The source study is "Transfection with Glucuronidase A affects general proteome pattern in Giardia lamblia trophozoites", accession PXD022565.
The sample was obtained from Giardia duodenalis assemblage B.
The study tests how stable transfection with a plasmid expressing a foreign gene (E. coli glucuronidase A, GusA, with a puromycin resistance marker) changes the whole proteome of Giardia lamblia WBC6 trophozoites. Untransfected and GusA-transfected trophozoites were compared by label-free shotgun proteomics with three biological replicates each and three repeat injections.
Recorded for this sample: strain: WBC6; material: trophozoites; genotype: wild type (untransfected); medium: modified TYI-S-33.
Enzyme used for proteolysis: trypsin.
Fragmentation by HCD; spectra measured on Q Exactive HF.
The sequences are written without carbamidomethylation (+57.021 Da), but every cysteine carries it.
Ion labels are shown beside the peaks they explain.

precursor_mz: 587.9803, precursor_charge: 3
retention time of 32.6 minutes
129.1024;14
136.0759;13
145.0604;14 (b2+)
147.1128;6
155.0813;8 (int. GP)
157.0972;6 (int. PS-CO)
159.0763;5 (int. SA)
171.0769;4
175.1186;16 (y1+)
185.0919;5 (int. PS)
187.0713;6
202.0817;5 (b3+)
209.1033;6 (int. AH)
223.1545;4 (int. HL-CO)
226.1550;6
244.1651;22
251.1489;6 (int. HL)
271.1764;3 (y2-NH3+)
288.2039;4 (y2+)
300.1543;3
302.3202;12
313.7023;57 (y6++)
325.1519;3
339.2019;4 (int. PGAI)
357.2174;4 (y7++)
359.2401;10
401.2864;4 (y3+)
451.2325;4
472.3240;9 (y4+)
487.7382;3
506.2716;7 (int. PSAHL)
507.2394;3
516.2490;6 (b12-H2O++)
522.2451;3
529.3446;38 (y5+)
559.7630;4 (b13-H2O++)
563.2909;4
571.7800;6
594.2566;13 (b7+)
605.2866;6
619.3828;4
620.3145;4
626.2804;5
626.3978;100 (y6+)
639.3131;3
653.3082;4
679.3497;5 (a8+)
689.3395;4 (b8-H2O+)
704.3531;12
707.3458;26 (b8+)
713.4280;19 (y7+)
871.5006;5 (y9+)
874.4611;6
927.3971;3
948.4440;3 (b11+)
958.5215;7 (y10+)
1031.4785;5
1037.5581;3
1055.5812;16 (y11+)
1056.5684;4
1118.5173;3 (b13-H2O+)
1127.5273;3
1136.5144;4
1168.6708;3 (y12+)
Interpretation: SGGPSAHLPSGTSPGAILR
Certainty: high, 99%
PTMs: none
Elemental formula: C75H124N24O25
Precursor mass error: +1.2 ppm
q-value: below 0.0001
Residues the ladder does not order: S1-G2, P4-H7